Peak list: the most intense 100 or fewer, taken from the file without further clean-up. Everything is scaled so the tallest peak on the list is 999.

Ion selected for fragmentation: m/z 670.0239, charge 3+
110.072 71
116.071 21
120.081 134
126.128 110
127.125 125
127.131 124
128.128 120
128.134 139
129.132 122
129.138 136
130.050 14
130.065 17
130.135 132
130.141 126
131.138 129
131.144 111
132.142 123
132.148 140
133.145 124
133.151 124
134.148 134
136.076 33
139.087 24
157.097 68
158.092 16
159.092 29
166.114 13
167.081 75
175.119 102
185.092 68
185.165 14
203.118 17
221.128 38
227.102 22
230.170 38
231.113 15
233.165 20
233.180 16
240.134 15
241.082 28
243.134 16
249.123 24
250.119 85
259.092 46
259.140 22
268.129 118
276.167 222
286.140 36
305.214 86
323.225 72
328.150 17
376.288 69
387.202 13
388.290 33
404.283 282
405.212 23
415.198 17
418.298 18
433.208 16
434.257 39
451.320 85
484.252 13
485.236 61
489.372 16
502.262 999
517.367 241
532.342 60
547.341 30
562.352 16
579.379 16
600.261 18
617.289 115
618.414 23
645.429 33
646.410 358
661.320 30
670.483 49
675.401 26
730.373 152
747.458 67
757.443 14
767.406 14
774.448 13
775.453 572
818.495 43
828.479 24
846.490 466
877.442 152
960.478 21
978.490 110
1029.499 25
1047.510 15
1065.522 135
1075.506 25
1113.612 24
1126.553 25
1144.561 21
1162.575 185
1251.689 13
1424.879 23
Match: [TMTpro]-VIEEAPSTFLDPETR
Estimated probability: 0.99
Competing matches: none close
Mods: a TMTpro tag on the N-terminus
Chemical formula: C83[13C]7H143N19[15N]2O30
Monoisotopic mass: 2007.0485 Da
Precursor error: +0.7 ppm
Intensity explained: 88%
Bond coverage: 14 of 14
Order not fixed by the main ion series: none
Peak assignments: y1 175.119, y2 276.167, y3 405.212, y4 502.262, y5 617.289, y6 730.373, y7 877.442, y8 978.490, y9 1065.522, y10 1162.575, b1 404.283, b2 517.367, b3 646.410, b4 775.453, b5 846.490, y1-NH3 158.092, y2-NH3 259.140, y3-H2O 387.202, y4-H2O 484.252, y4-NH3 485.236, y5-NH3 600.261, y8-H2O 960.478, y9-H2O 1047.510, y10-H2O 1144.561, b4-H2O 757.443, b5-H2O 828.479, b8-H2O 1113.612, a1 376.288, a2 489.372, a3 618.414, a4 747.458, a5 818.495, PS-CO internal 157.097, PS-H2O internal 167.081, PS internal 185.092, TF-CO internal 221.128, PE internal 227.102, TF-H2O internal 231.113, EE-H2O internal 241.082, IE internal 243.134, TF internal 249.123, EE internal 259.092, PST-H2O internal 268.129, PST internal 286.140, PET internal 328.150, PSTF internal 433.208, PSTFLD internal 661.320, imm F 120.081, cleaved tag 305.214, tag reporter 126.128, tag reporter 127.125, tag reporter 127.131, tag reporter 128.128, tag reporter 128.134, tag reporter 129.132, tag reporter 129.138, tag reporter 130.135, tag reporter 130.141, tag reporter 131.138, tag reporter 131.144, tag reporter 132.142, tag reporter 132.148, tag reporter 133.145, tag reporter 133.151, tag reporter 134.148

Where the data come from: The specimen is from Python bivittatus. The sample: material: heart ventricle tissue; mixed: pooled feeding timepoints (TMT multiplex). Proteins were digested with trypsin. Run on Q Exactive HF-X. Fragments with a clear isotope pattern were recalculated as singly charged ions.